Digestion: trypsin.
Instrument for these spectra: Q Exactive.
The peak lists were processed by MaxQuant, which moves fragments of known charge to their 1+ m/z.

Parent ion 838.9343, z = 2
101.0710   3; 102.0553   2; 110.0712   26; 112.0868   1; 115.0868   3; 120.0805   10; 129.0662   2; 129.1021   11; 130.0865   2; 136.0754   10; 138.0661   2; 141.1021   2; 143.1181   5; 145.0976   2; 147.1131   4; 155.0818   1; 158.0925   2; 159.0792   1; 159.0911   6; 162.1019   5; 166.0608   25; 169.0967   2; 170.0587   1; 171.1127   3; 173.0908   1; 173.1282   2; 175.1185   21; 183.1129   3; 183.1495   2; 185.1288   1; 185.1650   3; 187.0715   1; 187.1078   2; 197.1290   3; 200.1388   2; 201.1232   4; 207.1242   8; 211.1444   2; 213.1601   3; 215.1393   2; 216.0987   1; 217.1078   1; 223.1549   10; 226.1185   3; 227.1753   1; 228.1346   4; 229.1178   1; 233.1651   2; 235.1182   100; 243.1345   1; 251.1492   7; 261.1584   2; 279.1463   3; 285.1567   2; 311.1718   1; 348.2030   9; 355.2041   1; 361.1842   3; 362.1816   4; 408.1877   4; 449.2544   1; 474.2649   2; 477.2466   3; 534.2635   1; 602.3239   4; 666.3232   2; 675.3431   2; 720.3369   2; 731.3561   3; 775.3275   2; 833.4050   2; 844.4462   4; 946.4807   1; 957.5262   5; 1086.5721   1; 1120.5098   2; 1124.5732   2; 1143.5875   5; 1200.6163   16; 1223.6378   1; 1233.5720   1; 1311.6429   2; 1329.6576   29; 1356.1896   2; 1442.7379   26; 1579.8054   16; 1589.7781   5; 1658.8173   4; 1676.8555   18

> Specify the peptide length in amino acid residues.
Its length is 15 residues.

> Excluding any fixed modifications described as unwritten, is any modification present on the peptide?
No, none to report.

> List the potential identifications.
#1 PHIEGGEIIEQLADR [very strong, 99%]

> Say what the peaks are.
y1+: 175.1185
y3+: 361.1842
y4+: 474.2649
y5+: 602.3239
y6+: 731.3561
y7+: 844.4462
y8+: 957.5262
y9+: 1086.5721
y10+: 1143.5875
y11+: 1200.6163
y12+: 1329.6576
y13+: 1442.7379
y14+: 1579.8054
b2+: 235.1182
b3+: 348.2030
b4+: 477.2466
b5+: 534.2635
b7+: 720.3369
b8+: 833.4050
b9+: 946.4807
y1-NH3+: 158.0925
y12-H2O+: 1311.6429
b2-H2O+: 217.1078
a2+: 207.1242
parent+: 1676.8555
internal-LA: 185.1288
internal-EG: 187.0715
internal-IE-CO: 215.1393
internal-HI-CO: 223.1549
internal-II: 227.1753
internal-IE: 243.1345
internal-HI: 251.1492
Q immonium: 101.0710
E immonium: 102.0553
H immonium: 110.0712
R-NH3 immonium: 112.0868